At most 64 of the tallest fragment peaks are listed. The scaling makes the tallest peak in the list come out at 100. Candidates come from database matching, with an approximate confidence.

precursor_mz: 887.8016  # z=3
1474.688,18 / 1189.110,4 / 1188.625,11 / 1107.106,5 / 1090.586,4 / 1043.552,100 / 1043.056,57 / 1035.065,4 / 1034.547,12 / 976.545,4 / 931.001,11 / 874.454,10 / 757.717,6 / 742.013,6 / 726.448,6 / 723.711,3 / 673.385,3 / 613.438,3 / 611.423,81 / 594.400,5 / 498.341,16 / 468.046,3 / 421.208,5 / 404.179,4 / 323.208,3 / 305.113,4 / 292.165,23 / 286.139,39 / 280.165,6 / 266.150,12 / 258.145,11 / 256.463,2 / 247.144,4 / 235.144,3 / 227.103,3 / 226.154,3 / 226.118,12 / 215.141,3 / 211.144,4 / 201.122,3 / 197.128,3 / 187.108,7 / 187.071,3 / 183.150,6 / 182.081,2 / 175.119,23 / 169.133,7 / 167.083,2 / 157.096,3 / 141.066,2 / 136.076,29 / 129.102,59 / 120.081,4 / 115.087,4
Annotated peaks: no ion series assigned
Sequence: unassigned

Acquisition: The origin of the sample is Arabidopsis thaliana. Sample conditions: material: seedlings, 3 days old; strain: Col-0; genotype: wild type (no FLAG tag); extract: anti-FLAG immunoprecipitate; method: in-gel digest, nanoLC-MS/MS Q Exactive. Digest: trypsin. The method of fragmentation was HCD.